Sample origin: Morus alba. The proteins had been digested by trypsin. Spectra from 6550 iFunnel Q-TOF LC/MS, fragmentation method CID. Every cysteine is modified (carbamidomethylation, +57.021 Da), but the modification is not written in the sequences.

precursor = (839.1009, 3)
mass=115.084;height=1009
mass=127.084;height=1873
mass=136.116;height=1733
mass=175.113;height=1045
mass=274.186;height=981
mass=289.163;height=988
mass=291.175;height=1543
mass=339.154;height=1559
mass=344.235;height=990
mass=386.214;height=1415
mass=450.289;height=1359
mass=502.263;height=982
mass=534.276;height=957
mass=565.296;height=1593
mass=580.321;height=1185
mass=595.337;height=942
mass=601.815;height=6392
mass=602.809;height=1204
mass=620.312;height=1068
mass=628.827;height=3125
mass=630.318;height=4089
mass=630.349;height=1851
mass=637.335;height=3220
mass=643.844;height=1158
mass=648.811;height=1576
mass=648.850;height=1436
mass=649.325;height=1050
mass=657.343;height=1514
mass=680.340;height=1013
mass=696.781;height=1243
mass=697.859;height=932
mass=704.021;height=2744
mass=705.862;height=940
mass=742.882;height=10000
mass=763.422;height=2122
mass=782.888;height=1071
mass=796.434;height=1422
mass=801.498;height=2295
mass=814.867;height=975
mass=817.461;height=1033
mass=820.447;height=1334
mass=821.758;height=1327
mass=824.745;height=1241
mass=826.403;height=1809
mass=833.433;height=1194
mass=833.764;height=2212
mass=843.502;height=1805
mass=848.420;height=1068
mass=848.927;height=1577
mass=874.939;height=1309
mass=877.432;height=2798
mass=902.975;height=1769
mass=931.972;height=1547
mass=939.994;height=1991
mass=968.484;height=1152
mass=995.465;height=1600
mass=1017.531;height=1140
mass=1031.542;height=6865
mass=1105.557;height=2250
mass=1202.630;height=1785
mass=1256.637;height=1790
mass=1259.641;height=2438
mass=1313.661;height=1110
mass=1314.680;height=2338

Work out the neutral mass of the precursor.
Subtract 1.00728 from the m/z and multiply the result by 3: 2514.281 Da.

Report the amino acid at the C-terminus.
Arginine, R.

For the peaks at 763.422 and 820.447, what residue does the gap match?
A residue mass of 57.021, that of glycine (G), matches the observed gap of 57.025.

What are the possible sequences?
RPPVQNAGPNPQGPPGSNIGPPPNR
Match probability: 0.99

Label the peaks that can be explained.
289.163 -> y(2), 386.214 -> y(3), 450.289 -> b(4), 580.321 -> y(5), 601.815 -> y(12)²⁺, 620.312 -> y(6)-NH3, 628.827 -> b(12)²⁺, 630.318 -> y(13)²⁺, 637.335 -> y(6), 657.343 -> b(13)²⁺, 705.862 -> b(14)²⁺, 742.882 -> y(15)²⁺, 763.422 -> b(7), 782.888 -> b(16)²⁺, 820.447 -> b(8), 826.403 -> b(17)²⁺, 833.433 -> prec-NH3³⁺, 833.764 -> prec-NH3³⁺ 13C, 848.420 -> y(17)²⁺, 848.927 -> y(17)²⁺ 13C, 874.939 -> b(18)-NH3²⁺, 939.994 -> b(19)²⁺, 968.484 -> b(20)²⁺, 1031.542 -> b(10), 1105.557 -> y(11), 1202.630 -> y(12), 1256.637 -> b(12), 1259.641 -> y(13), 1313.661 -> b(13)

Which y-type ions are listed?
y2, y3, y5, y6, y11, y12, y13, y15 and y17.